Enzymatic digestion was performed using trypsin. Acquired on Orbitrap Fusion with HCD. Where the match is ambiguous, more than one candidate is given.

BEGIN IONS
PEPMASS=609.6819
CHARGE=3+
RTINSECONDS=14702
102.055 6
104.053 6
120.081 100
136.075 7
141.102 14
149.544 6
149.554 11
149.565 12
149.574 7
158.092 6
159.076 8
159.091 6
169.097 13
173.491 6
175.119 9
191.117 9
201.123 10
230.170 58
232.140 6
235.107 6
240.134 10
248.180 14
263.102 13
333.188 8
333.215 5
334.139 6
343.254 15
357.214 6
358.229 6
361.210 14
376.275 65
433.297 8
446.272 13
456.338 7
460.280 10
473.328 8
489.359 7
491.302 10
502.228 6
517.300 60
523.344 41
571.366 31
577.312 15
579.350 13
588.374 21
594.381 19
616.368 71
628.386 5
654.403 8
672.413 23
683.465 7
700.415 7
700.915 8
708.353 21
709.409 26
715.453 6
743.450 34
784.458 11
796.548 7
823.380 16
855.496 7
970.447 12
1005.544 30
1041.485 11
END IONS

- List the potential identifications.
  [+229.1629]-LLDTAFDLDAFK[+229.1629]
How sure: very high, 99%

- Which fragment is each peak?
  376.275: y1
523.344: y2
594.381: y3
709.409: y4
343.254: b1
456.338: b2
571.366: b3
672.413: b4
743.450: b5
1005.544: b7
654.403: b4-H2O
715.453: a5
334.139: internal-AFD
120.081: imm(F)
230.170: intact tag
Likely also present: [+229.1629]-MVGVPAAFDMMLTGR/3 at m/z 608.98, with y1 175.119, y2 232.140, y3 333.188, y4 446.272, b2 460.280, b3 517.300, y5 577.312, b4 616.368, y6 708.353, b6 784.458, y7 823.380, b7 855.496, y8 970.447, y9 1041.485